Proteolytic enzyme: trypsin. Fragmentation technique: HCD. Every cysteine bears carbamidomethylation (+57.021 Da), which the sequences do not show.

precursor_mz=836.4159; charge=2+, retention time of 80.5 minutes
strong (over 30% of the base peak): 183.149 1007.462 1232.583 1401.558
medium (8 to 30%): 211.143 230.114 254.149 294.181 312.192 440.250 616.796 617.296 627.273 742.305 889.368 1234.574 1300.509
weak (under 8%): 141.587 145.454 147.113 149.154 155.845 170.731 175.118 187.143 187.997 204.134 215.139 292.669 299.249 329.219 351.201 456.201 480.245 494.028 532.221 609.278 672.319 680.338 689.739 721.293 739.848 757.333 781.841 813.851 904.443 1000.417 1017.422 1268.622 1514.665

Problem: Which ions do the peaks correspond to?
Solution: y1 +K at 147.11; y2 +G at 204.13; y3 +F at 351.20; y4 +E at 480.25; y5 +E at 609.28; y6 +A at 680.34; y9 +PET at 1007.46; y12 +PGA at 1232.58; y12 2+ at 616.80; b2 +PI at 211.14; b3 +T at 312.19; b4 +Q at 440.25; y13-NH3 2+ at 672.32; b3-H2O at 294.18; a2 at 183.15; int(IT-CO) at 187.14; int(IT) at 215.14; int(TQ) at 230.11; y12 2+ iso1 at 617.30

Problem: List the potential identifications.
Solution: PITQPGAPETAEEFGK (prob. 0.99)

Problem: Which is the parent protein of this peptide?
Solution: Endonuclease MutS2 (mutS2, A0A1Z3NA11, Bdellovibrio bacteriovorus), residues 608 to 623.